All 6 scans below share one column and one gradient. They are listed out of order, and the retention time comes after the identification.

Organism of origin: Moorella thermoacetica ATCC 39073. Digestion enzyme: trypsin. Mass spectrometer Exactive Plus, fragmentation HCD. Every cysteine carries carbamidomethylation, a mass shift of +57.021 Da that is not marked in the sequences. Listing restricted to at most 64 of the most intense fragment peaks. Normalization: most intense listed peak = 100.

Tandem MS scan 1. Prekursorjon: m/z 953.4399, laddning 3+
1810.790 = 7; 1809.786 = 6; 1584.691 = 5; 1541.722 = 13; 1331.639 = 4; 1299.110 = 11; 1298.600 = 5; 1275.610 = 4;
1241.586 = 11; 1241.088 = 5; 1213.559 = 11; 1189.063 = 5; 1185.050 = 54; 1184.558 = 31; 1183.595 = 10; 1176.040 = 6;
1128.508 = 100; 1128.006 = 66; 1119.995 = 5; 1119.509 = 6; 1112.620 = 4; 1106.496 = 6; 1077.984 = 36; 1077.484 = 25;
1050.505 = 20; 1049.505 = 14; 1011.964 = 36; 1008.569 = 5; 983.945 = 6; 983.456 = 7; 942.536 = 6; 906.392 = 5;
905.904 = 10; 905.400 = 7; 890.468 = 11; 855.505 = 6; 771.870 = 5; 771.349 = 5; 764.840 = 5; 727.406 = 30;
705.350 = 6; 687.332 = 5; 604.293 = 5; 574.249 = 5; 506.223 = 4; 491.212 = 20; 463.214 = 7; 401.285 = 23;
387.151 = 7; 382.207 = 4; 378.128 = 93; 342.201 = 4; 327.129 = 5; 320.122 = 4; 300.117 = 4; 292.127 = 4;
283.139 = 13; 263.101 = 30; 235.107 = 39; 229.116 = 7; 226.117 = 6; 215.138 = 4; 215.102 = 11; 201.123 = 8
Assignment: DFDLLTMGRPQGPGCYCYPNDLLR - 0.99
Assignments:
1810.790 = 7 = y15 13C; 1809.786 = 6 = y15; 1584.691 = 5 = y13; 1541.722 = 13 = ?; 1331.639 = 4 = b12; 1299.110 = 11 = y22(2+) 13C; 1298.600 = 5 = y22(2+); 1275.610 = 4 = ?;
1241.586 = 11 = y21(2+) 13C; 1241.088 = 5 = y21(2+); 1213.559 = 11 = y9; 1189.063 = 5 = ?; 1185.050 = 54 = y20(2+) 13C; 1184.558 = 31 = y20(2+); 1183.595 = 10 = ?; 1176.040 = 6 = y20-NH3(2+);
1128.508 = 100 = y19(2+) 13C; 1128.006 = 66 = y19(2+); 1119.995 = 5 = ?; 1119.509 = 6 = ?; 1112.620 = 4 = ?; 1106.496 = 6 = ?; 1077.984 = 36 = y18(2+) 13C; 1077.484 = 25 = y18(2+);
1050.505 = 20 = y8; 1049.505 = 14 = b9; 1011.964 = 36 = y17(2+); 1008.569 = 5 = ?; 983.945 = 6 = ?; 983.456 = 7 = y16(2+); 942.536 = 6 = ?; 906.392 = 5 = ?;
905.904 = 10 = y15(2+) 13C; 905.400 = 7 = y15(2+); 890.468 = 11 = y7; 855.505 = 6 = ?; 771.870 = 5 = ?; 771.349 = 5 = ?; 764.840 = 5 = ?; 727.406 = 30 = y6;
705.350 = 6 = b6; 687.332 = 5 = b6-H2O; 604.293 = 5 = b5; 574.249 = 5 = ?; 506.223 = 4 = ?; 491.212 = 20 = b4; 463.214 = 7 = a4; 401.285 = 23 = y3;
387.151 = 7 = ?; 382.207 = 4 = ?; 378.128 = 93 = b3; 342.201 = 4 = internal DLL; 327.129 = 5 = internal PND; 320.122 = 4 = ?; 300.117 = 4 = ?; 292.127 = 4 = ?;
283.139 = 13 = internal PQG; 263.101 = 30 = b2; 235.107 = 39 = a2; 229.116 = 7 = internal DL; 226.117 = 6 = internal PQ; 215.138 = 4 = internal LT; 215.102 = 11 = ?; 201.123 = 8 = internal DL-CO
RT (min): 73.6

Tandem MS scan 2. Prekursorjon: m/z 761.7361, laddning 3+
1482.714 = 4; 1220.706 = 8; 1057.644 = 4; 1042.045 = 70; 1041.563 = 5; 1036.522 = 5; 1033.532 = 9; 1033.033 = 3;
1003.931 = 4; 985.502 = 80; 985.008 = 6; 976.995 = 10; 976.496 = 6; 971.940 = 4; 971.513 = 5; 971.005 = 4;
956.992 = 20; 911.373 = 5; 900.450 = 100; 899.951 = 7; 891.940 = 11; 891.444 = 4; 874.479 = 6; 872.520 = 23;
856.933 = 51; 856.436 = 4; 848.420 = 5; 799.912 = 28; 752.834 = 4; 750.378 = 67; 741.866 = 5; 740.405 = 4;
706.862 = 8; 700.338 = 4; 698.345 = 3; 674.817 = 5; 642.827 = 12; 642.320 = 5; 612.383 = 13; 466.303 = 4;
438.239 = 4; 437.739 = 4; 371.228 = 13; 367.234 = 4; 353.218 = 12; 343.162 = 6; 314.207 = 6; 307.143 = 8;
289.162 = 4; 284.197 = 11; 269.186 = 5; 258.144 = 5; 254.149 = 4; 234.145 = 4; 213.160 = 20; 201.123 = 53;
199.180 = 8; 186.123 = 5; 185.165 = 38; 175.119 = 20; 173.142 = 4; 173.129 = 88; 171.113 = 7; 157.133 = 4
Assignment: TVLGLSNVSQNCQNRPLINR - 0.99
Assignments:
1482.714 = 4 = y12-NH3; 1220.706 = 8 = ?; 1057.644 = 4 = ?; 1042.045 = 70 = y18(2+); 1041.563 = 5 = ?; 1036.522 = 5 = ?; 1033.532 = 9 = y18-NH3(2+); 1033.033 = 3 = y18-H2O(2+);
1003.931 = 4 = ?; 985.502 = 80 = y17(2+); 985.008 = 6 = ?; 976.995 = 10 = y17-NH3(2+); 976.496 = 6 = y17-H2O(2+); 971.940 = 4 = ?; 971.513 = 5 = ?; 971.005 = 4 = ?;
956.992 = 20 = y16(2+); 911.373 = 5 = ?; 900.450 = 100 = y15(2+); 899.951 = 7 = ?; 891.940 = 11 = y15-NH3(2+); 891.444 = 4 = y15-H2O(2+); 874.479 = 6 = ?; 872.520 = 23 = ?;
856.933 = 51 = y14(2+); 856.436 = 4 = ?; 848.420 = 5 = y14-NH3(2+); 799.912 = 28 = y13(2+); 752.834 = 4 = ?; 750.378 = 67 = y12(2+); 741.866 = 5 = y12-NH3(2+); 740.405 = 4 = ?;
706.862 = 8 = y11(2+); 700.338 = 4 = ?; 698.345 = 3 = y11-NH3(2+); 674.817 = 5 = ?; 642.827 = 12 = y10(2+); 642.320 = 5 = ?; 612.383 = 13 = y5; 466.303 = 4 = b5-H2O;
438.239 = 4 = ?; 437.739 = 4 = ?; 371.228 = 13 = b4; 367.234 = 4 = ?; 353.218 = 12 = b4-H2O; 343.162 = 6 = ?; 314.207 = 6 = b3; 307.143 = 8 = ?;
289.162 = 4 = y2; 284.197 = 11 = internal LGL; 269.186 = 5 = ?; 258.144 = 5 = internal GLS; 254.149 = 4 = ?; 234.145 = 4 = ?; 213.160 = 20 = internal VL; 201.123 = 53 = b2;
199.180 = 8 = ?; 186.123 = 5 = ?; 185.165 = 38 = internal VL-CO; 175.119 = 20 = y1; 173.142 = 4 = ?; 173.129 = 88 = a2; 171.113 = 7 = internal LG; 157.133 = 4 = ?
RT (min): 45.0

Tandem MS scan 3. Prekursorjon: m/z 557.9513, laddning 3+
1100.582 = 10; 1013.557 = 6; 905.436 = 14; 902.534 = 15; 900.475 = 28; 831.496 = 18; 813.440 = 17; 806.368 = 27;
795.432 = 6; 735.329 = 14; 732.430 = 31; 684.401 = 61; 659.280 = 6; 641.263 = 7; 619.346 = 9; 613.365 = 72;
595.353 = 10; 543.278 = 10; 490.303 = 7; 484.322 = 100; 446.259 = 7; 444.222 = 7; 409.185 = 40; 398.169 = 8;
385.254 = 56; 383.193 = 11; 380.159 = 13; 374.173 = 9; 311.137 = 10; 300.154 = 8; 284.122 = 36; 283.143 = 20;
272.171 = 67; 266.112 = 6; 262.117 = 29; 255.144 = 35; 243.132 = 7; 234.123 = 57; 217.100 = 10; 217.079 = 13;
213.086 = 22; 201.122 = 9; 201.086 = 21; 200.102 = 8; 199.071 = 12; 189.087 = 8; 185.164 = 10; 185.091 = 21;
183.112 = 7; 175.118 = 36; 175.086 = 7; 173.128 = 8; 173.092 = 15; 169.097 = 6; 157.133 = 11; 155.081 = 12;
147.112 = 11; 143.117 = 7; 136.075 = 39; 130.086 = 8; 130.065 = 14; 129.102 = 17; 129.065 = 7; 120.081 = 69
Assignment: NFFYSLSEAEVLPR - 0.99
Assignments:
1100.582 = 10 = y10; 1013.557 = 6 = y9; 905.436 = 14 = ?; 902.534 = 15 = ?; 900.475 = 28 = y8; 831.496 = 18 = ?; 813.440 = 17 = y7; 806.368 = 27 = ?;
795.432 = 6 = y7-H2O; 735.329 = 14 = ?; 732.430 = 31 = ?; 684.401 = 61 = y6; 659.280 = 6 = b5; 641.263 = 7 = b5-H2O; 619.346 = 9 = ?; 613.365 = 72 = y5;
595.353 = 10 = y5-H2O; 543.278 = 10 = ?; 490.303 = 7 = ?; 484.322 = 100 = y4; 446.259 = 7 = ?; 444.222 = 7 = ?; 409.185 = 40 = b3; 398.169 = 8 = internal FYS;
385.254 = 56 = y3; 383.193 = 11 = ?; 380.159 = 13 = internal FYS-H2O; 374.173 = 9 = ?; 311.137 = 10 = internal FY; 300.154 = 8 = internal AEV; 284.122 = 36 = ?; 283.143 = 20 = internal FY-CO;
272.171 = 67 = y2; 266.112 = 6 = ?; 262.117 = 29 = b2; 255.144 = 35 = y2-NH3; 243.132 = 7 = ?; 234.123 = 57 = a2; 217.100 = 10 = ?; 217.079 = 13 = ?;
213.086 = 22 = ?; 201.122 = 9 = internal SL; 201.086 = 21 = internal EA; 200.102 = 8 = ?; 199.071 = 12 = ?; 189.087 = 8 = ?; 185.164 = 10 = ?; 185.091 = 21 = ?;
183.112 = 7 = internal SL-H2O; 175.118 = 36 = y1; 175.086 = 7 = ?; 173.128 = 8 = internal SL-CO; 173.092 = 15 = internal EA-CO; 169.097 = 6 = ?; 157.133 = 11 = ?; 155.081 = 12 = ?;
147.112 = 11 = ?; 143.117 = 7 = ?; 136.075 = 39 = imm(Y); 130.086 = 8 = ?; 130.065 = 14 = ?; 129.102 = 17 = ?; 129.065 = 7 = ?; 120.081 = 69 = imm(F)
Probable second peptide in the scan: GAAIEAAALVACELGEK/3 at m/z 558.29, with b2 129.065, y1 147.112, b3 200.102, y4 446.259, y6 735.329, y7 806.368, y8 905.436
RT (min): 71.8

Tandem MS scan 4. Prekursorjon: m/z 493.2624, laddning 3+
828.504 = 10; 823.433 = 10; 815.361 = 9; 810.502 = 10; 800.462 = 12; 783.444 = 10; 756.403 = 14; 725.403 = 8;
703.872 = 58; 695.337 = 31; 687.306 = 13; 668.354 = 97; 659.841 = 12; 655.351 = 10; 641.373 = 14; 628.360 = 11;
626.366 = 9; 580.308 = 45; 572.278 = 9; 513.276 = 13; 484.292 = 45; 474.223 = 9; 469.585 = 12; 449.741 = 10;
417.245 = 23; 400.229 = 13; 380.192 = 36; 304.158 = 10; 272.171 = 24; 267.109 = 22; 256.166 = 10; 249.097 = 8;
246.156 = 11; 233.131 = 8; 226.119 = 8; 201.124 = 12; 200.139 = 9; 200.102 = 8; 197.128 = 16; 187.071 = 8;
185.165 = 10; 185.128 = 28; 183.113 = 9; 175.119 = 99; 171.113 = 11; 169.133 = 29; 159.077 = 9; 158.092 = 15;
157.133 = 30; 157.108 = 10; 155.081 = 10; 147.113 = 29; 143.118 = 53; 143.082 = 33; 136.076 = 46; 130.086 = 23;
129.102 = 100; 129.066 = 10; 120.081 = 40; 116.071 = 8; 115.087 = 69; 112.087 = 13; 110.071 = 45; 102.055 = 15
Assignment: AAGIRADKDYLER - 0.99
Assignments:
828.504 = 10 = ?; 823.433 = 10 = y6; 815.361 = 9 = ?; 810.502 = 10 = ?; 800.462 = 12 = ?; 783.444 = 10 = b8; 756.403 = 14 = ?; 725.403 = 8 = ?;
703.872 = 58 = y12(2+); 695.337 = 31 = y5; 687.306 = 13 = ?; 668.354 = 97 = y11(2+); 659.841 = 12 = y11-NH3(2+); 655.351 = 10 = b7; 641.373 = 14 = ?; 628.360 = 11 = ?;
626.366 = 9 = ?; 580.308 = 45 = y4; 572.278 = 9 = ?; 513.276 = 13 = ?; 484.292 = 45 = ?; 474.223 = 9 = ?; 469.585 = 12 = y12(3+); 449.741 = 10 = b9(2+);
417.245 = 23 = y3; 400.229 = 13 = ?; 380.192 = 36 = ?; 304.158 = 10 = y2; 272.171 = 24 = ?; 267.109 = 22 = ?; 256.166 = 10 = ?; 249.097 = 8 = ?;
246.156 = 11 = ?; 233.131 = 8 = ?; 226.119 = 8 = ?; 201.124 = 12 = ?; 200.139 = 9 = ?; 200.102 = 8 = b3; 197.128 = 16 = ?; 187.071 = 8 = internal AD;
185.165 = 10 = ?; 185.128 = 28 = ?; 183.113 = 9 = ?; 175.119 = 99 = y1; 171.113 = 11 = internal GI; 169.133 = 29 = ?; 159.077 = 9 = internal AD-CO; 158.092 = 15 = y1-NH3;
157.133 = 30 = ?; 157.108 = 10 = y1-H2O; 155.081 = 10 = ?; 147.113 = 29 = ?; 143.118 = 53 = internal GI-CO; 143.082 = 33 = b2; 136.076 = 46 = imm(Y); 130.086 = 23 = ?;
129.102 = 100 = ?; 129.066 = 10 = internal AG; 120.081 = 40 = ?; 116.071 = 8 = ?; 115.087 = 69 = a2; 112.087 = 13 = imm(R-NH3); 110.071 = 45 = ?; 102.055 = 15 = imm(E)
RT (min): 27.9

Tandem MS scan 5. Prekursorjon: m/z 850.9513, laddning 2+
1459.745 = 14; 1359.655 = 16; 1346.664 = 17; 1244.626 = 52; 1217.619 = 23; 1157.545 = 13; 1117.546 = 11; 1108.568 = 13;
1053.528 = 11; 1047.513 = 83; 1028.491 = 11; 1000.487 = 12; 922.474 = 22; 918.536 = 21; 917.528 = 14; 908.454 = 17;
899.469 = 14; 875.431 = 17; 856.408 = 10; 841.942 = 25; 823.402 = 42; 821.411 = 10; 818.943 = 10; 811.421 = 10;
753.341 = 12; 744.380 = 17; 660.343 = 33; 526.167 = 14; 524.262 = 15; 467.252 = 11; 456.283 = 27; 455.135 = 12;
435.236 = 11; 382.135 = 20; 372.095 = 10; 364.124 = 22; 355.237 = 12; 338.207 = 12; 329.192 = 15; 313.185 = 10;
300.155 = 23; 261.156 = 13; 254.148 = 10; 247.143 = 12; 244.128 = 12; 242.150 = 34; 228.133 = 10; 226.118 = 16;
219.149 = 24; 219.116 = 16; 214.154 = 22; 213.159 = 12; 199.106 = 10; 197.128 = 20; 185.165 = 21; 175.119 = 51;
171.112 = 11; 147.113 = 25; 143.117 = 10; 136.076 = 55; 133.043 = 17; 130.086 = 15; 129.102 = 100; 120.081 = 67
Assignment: QLLEGLPELASDCKK - 0.99
Assignments:
1459.745 = 14 = y13; 1359.655 = 16 = ?; 1346.664 = 17 = y12; 1244.626 = 52 = ?; 1217.619 = 23 = y11; 1157.545 = 13 = ?; 1117.546 = 11 = ?; 1108.568 = 13 = ?;
1053.528 = 11 = ?; 1047.513 = 83 = y9; 1028.491 = 11 = ?; 1000.487 = 12 = ?; 922.474 = 22 = ?; 918.536 = 21 = ?; 917.528 = 14 = ?; 908.454 = 17 = ?;
899.469 = 14 = ?; 875.431 = 17 = ?; 856.408 = 10 = ?; 841.942 = 25 = prec-H2O(2+); 823.402 = 42 = ?; 821.411 = 10 = y7; 818.943 = 10 = ?; 811.421 = 10 = ?;
753.341 = 12 = ?; 744.380 = 17 = ?; 660.343 = 33 = ?; 526.167 = 14 = ?; 524.262 = 15 = y9(2+); 467.252 = 11 = b4-NH3; 456.283 = 27 = ?; 455.135 = 12 = ?;
435.236 = 11 = y3; 382.135 = 20 = ?; 372.095 = 10 = ?; 364.124 = 22 = ?; 355.237 = 12 = b3; 338.207 = 12 = b3-NH3; 329.192 = 15 = ?; 313.185 = 10 = ?;
300.155 = 23 = internal LEG; 261.156 = 13 = ?; 254.148 = 10 = ?; 247.143 = 12 = ?; 244.128 = 12 = ?; 242.150 = 34 = b2; 228.133 = 10 = ?; 226.118 = 16 = ?;
219.149 = 24 = ?; 219.116 = 16 = ?; 214.154 = 22 = a2; 213.159 = 12 = ?; 199.106 = 10 = ?; 197.128 = 20 = ?; 185.165 = 21 = ?; 175.119 = 51 = ?;
171.112 = 11 = ?; 147.113 = 25 = y1; 143.117 = 10 = ?; 136.076 = 55 = ?; 133.043 = 17 = imm(C(cam)); 130.086 = 15 = y1-NH3; 129.102 = 100 = y1-H2O; 120.081 = 67 = ?
RT (min): 53.4

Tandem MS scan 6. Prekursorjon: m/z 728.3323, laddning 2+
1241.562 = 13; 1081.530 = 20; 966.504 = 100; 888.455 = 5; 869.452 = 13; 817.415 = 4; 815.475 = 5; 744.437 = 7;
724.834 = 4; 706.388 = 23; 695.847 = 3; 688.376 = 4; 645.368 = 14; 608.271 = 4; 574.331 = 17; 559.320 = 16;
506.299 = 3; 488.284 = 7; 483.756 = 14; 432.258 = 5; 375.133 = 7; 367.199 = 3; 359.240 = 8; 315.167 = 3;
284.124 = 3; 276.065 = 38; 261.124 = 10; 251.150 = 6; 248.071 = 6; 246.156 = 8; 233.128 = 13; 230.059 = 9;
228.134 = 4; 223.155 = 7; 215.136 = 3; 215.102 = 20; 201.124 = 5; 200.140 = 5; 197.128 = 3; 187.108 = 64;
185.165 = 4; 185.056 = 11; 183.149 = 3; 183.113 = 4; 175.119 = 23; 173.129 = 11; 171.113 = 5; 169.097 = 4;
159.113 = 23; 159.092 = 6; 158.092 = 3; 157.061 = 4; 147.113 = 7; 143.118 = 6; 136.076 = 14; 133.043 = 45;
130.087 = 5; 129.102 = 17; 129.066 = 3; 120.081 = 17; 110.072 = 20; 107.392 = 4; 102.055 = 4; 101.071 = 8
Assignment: DVCDPYFAEIAR - 0.99
Assignments:
1241.562 = 13 = y10; 1081.530 = 20 = y9; 966.504 = 100 = y8; 888.455 = 5 = ?; 869.452 = 13 = y7; 817.415 = 4 = ?; 815.475 = 5 = ?; 744.437 = 7 = ?;
724.834 = 4 = ?; 706.388 = 23 = y6; 695.847 = 3 = ?; 688.376 = 4 = y6-H2O; 645.368 = 14 = ?; 608.271 = 4 = internal PYFAE; 574.331 = 17 = ?; 559.320 = 16 = y5;
506.299 = 3 = ?; 488.284 = 7 = y4; 483.756 = 14 = y8(2+); 432.258 = 5 = ?; 375.133 = 7 = b3; 367.199 = 3 = ?; 359.240 = 8 = y3; 315.167 = 3 = ?;
284.124 = 3 = ?; 276.065 = 38 = internal CD; 261.124 = 10 = internal PY; 251.150 = 6 = ?; 248.071 = 6 = internal CD-CO; 246.156 = 8 = y2; 233.128 = 13 = internal PY-CO; 230.059 = 9 = ?;
228.134 = 4 = ?; 223.155 = 7 = ?; 215.136 = 3 = ?; 215.102 = 20 = b2; 201.124 = 5 = ?; 200.140 = 5 = ?; 197.128 = 3 = ?; 187.108 = 64 = a2;
185.165 = 4 = ?; 185.056 = 11 = ?; 183.149 = 3 = ?; 183.113 = 4 = ?; 175.119 = 23 = y1; 173.129 = 11 = ?; 171.113 = 5 = ?; 169.097 = 4 = ?;
159.113 = 23 = ?; 159.092 = 6 = ?; 158.092 = 3 = y1-NH3; 157.061 = 4 = ?; 147.113 = 7 = ?; 143.118 = 6 = ?; 136.076 = 14 = imm(Y); 133.043 = 45 = imm(C(cam));
130.087 = 5 = ?; 129.102 = 17 = ?; 129.066 = 3 = ?; 120.081 = 17 = imm(F); 110.072 = 20 = ?; 107.392 = 4 = ?; 102.055 = 4 = imm(E); 101.071 = 8 = ?
RT (min): 58.0